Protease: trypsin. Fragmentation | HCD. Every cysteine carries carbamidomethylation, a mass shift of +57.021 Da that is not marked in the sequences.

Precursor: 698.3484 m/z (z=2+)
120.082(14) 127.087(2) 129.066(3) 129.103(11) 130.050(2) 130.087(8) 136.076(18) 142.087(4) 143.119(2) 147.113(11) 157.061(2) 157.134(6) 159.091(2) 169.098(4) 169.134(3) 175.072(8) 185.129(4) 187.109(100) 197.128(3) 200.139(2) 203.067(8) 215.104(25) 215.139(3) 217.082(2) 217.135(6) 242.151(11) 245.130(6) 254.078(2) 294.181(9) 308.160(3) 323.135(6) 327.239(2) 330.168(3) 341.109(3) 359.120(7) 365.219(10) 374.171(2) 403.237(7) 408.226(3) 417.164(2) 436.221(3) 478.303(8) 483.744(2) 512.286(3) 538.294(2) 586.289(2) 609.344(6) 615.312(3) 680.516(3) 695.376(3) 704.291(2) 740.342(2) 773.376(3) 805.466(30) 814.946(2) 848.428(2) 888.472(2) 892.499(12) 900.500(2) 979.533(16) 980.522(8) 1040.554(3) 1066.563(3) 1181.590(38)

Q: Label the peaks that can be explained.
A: [(147.113, "y1 +K"), (294.181, "y2 +F"), (365.219, "y3 +A"), (478.303, "y4 +L"), (609.344, "y5 +M"), (805.466, "y7 +PV"), (403.237, "y7^2"), (892.499, "y8 +S"), (979.533, "y9 +S"), (1066.563, "y10 +S"), (1181.590, "y11 +N(+0.98)"), (215.104, "b2 +DV"), (417.164, "b4 +N(+0.98)S"), (129.103, "y1-18"), (130.087, "y1-17"), (187.109, "a2"), (157.061, "internal SS-18"), (157.134, "internal LA-28"), (169.134, "internal PV-28"), (175.072, "internal SS"), (185.129, "internal LA"), (197.128, "internal PV"), (203.067, "internal N(+0.98)S"), (245.130, "internal ML"), (120.082, "immonium F")]

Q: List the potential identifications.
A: DVN(+0.98)SSSPVMLAFK
Match probability: 99%
Could also be: -

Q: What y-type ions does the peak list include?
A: y1, y2, y3, y4, y5, y7, y8, y9, y10 and y11.

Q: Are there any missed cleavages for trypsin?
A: None were missed.

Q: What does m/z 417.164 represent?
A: The m/z 417.164 peak is b4, meaning the first 4 residues (DVNS), charge 1+.

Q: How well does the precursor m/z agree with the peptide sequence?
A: The computed m/z is 698.3449; the error is therefore +5.1 ppm.